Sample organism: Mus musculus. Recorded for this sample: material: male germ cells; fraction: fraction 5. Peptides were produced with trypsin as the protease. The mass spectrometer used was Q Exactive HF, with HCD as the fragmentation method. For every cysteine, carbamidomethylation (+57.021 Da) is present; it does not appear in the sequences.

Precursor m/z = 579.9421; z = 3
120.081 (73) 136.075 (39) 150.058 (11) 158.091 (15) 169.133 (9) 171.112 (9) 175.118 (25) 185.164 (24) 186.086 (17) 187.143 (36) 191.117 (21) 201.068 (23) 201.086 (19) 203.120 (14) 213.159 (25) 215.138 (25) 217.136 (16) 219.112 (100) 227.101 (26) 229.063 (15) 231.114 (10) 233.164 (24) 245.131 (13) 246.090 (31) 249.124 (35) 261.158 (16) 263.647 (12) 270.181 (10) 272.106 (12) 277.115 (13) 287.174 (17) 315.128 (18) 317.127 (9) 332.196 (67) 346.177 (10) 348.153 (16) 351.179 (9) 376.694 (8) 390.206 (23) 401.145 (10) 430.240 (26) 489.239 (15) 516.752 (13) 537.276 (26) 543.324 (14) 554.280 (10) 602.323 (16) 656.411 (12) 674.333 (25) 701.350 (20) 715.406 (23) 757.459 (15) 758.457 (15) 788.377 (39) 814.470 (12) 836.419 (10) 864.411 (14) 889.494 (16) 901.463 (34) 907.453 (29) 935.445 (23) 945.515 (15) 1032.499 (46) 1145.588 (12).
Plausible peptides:
* MNAEFIMLNHFSQR [high, 99%]
Modified residues: none | Molecular formula: C76H116N22O21S2 | Explained intensity: 30% | Cleavages seen: 10 of 13 | From protein: Zinc phosphodiesterase ELAC protein 2 (Elac2, Q80Y81) | Protein positions: 711-724 | Taxon: Mus musculus | Measured neutral mass: 1736.804 Da | Stretches of unproven order: M1-N2, E4-F5, S12-Q13
What each peak is: [(120.081, "imm. F"), (158.091, "y1-NH3"), (175.118, "y1"), (229.063, "b2-NH3"), (246.090, "b2"), (315.128, "internal NAE"), (317.127, "b3"), (348.153, "internal AEF"), (390.206, "y3"), (516.752, "y8++"), (537.276, "y4"), (674.333, "y5"), (788.377, "y6"), (901.463, "y7"), (1032.499, "y8"), (1145.588, "y9")]
Probable co-eluting peptide: LGVMTLLPASR (2+, m/z 579.34): b2 171.112, b3 270.181, y4 430.240, y5 543.324, y6 656.411